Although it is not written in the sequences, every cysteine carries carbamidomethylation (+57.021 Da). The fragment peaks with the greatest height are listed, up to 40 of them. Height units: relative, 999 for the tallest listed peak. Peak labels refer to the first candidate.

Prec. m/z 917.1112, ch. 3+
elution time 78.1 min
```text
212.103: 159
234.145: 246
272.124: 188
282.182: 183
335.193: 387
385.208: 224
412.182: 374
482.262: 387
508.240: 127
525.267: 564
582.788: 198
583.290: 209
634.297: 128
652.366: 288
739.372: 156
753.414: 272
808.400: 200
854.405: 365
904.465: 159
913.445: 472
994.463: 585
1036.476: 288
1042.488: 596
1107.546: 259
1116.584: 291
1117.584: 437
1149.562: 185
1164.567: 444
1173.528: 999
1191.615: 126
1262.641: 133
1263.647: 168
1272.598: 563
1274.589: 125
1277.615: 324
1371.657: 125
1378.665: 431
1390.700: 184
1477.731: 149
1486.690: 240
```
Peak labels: 212.103 (b2), 234.145 (y2), 272.124 (internal GVD), 335.193 (y3), 385.208 (internal LGVD), 412.182 (b4), 482.262 (y4), 508.240 (b5-NH3), 525.267 (b5), 583.290 (internal PWGEL), 652.366 (y6), 753.414 (y7), 808.400 (b7), 913.445 (y8), 994.463 (b9), 1042.488 (y9), 1107.546 (b10), 1164.567 (b11), 1173.528 (y10), 1263.647 (b12), 1272.598 (y11), 1371.657 (y12), 1378.665 (b13), 1477.731 (b14), 1486.690 (y13)
Suggested sequence: NPAELPWGELGVDVVMECTGLFTSK (prob. 90%); or PNAELPWGELGVDVVMECTGLFTSK (prob. 5%)
Two adjacent residues could be the other way round.
Calculated mass: 2748.3139 Da; Precursor error: -0.8 ppm; Share of listed intensity explained: 73%; Backbone bonds with an ion: 18 of 24; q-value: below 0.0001; Order not shown by the fragments: N1-P2, A3-E4, P6-W7, G8-E9, G20-L21, S24-K25

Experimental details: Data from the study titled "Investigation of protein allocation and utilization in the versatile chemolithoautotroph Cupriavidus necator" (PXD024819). Sample origin: Cupriavidus necator H16. Experimental condition: strain: H16 (DSM 428); genome: GCA_000009285.2; material: whole cells; setting: chemostat steady state; medium: minimal medium, ammonium limitation (fructose carbon source); dilution rate: 0.25 per hour. Proteolysis was carried out with trypsin. Acquisition: HCD on Q Exactive HF.